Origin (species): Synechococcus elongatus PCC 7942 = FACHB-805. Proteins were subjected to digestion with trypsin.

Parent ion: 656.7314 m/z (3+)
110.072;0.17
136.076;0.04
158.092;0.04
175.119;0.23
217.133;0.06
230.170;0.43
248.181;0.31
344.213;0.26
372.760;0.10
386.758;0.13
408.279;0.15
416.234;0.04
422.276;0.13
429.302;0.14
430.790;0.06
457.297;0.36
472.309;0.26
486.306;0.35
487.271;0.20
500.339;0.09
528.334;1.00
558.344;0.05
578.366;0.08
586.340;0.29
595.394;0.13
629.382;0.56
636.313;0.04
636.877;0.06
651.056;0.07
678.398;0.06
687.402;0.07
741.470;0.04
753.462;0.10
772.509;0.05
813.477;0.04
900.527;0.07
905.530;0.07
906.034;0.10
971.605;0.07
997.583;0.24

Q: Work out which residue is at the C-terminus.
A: Arginine, R.

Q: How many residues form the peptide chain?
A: Its length is 14 residues.

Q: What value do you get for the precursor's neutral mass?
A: Neutral mass: 1967.172 Da; formula: (m/z − 1.00728) × 3.

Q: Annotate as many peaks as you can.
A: 175.119 -> y1, 595.394 -> y5, 753.462 -> y7, 900.527 -> y8, 997.583 -> y9, 772.509 -> b3, 386.758 -> b3++, 422.276 -> b4++, 971.605 -> b5, 486.306 -> b5++, 636.877 -> b8++, 687.402 -> b9++, 158.092 -> y1-NH3, 578.366 -> y5-NH3, 678.398 -> b9-H2O++, 651.056 -> precursor-NH3+++, 230.170 -> tag ion

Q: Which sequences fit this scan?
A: [+229.1629]-K[+229.1629]GQAQPFGTPPLLR (99%)